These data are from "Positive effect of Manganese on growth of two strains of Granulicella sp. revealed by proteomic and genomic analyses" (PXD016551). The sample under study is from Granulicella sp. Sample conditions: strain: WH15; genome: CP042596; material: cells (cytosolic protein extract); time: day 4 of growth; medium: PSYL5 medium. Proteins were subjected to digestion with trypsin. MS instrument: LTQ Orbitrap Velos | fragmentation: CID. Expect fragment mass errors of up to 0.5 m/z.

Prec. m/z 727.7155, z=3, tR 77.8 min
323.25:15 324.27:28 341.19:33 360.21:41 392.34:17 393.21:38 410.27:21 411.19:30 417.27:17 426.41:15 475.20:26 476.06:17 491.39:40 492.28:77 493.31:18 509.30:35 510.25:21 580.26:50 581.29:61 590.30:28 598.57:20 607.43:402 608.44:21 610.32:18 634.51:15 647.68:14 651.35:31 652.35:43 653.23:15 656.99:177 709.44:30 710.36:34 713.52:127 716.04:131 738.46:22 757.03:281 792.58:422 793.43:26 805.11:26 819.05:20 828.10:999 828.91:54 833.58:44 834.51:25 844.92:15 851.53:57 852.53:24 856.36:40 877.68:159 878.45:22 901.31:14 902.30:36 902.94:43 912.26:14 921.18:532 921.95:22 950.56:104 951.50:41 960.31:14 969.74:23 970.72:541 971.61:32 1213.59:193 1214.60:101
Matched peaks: y3 +ANR (360.21); y4 +D (475.20); y5 +D (590.30); y7 +EH (856.36); y10 +PFL (1213.59); y10^2 (607.43); y11^2 +V (656.99); y12^2 +L (713.52); y13^2 +S (757.03); y14^2 +A (792.58); y15^2 +A (828.10); y16^2 +V (877.68); y17^2 +S (921.18); y18^2 +V (970.72); b3 +QLV (341.19); y6-NH3 (710.36); b3-NH3 (324.27); b4-H2O (410.27); b4-NH3 (411.19); b5-H2O (509.30); b6-H2O (580.26); b6-NH3 (581.29); b7-H2O (651.35); b7-NH3 (652.35); b8-H2O (738.46); b9-H2O (851.53); b10-H2O (950.56); b7-NH3 M+1 (653.23); y10 M+1 (1214.60)
Peptide call: QLVSVAASLVPFLEHDDANR, very strong, 99%
Mods: none | Molecular formula: C96H153N27O31 | Precursor error: +1.0 ppm | Order not fixed by the main ion series: Q1-L2, P11-L13, E14-H15, A18-R20